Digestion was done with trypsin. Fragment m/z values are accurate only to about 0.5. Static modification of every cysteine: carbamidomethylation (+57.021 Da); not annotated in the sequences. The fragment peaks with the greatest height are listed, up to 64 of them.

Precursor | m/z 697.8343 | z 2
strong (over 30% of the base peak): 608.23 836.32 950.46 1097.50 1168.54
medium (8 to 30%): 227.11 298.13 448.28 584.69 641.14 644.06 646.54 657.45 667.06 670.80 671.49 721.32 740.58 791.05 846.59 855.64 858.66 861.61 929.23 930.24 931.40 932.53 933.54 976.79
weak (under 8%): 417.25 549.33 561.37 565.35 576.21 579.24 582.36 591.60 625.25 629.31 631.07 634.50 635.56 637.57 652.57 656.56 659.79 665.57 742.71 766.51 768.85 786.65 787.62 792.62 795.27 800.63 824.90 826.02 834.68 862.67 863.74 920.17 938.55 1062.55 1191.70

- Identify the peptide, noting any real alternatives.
    LLAFNDLCDEGK, 0.99

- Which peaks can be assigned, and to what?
  448.28 (y4), 608.23 (y5), 721.32 (y6), 836.32 (y7), 950.46 (y8), 1097.50 (y9), 549.33 (y9++), 1168.54 (y10), 584.69 (y10++), 227.11 (b2), 298.13 (b3), 1062.55 (b9), 1191.70 (b10), 417.25 (a4)